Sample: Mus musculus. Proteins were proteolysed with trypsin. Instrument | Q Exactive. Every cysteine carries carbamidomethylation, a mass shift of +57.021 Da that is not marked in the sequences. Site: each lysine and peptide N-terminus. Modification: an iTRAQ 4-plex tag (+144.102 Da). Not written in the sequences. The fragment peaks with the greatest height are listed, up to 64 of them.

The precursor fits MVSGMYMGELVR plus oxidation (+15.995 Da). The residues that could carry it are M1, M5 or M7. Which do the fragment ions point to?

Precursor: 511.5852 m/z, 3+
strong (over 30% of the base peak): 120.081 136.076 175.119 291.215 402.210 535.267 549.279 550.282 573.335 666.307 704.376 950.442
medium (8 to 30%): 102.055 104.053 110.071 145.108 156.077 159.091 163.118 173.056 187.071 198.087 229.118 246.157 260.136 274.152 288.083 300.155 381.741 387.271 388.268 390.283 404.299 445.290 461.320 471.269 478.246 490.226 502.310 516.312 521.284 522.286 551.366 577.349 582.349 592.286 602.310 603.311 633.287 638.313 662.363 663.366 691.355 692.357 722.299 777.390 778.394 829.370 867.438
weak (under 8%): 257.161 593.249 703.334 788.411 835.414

Modified at M1: M[Oxidation]VSGMYMGELVR. M1 accounts for b3 at 478.246 and b4 at 535.267, which M5 cannot do. ion(s): b4 at 535.267, b5 at 666.307 and y6 at 704.376 | fits: M1 | does not fit: M7.

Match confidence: high, 99%
Interpreted peaks:
136.076  immonium Y
573.335  y5
666.307  b5
535.267  b4
175.119  y1
704.376  y6
145.108  tag ion
387.271  y3
104.053  immonium M
638.313  a5
829.370  b6
867.438  y7
602.310  b5-CH4SO
471.269  b4-CH4SO
516.312  y4
478.246  b3
102.055  immonium E
300.155  internal GEL
257.161  y2-NH3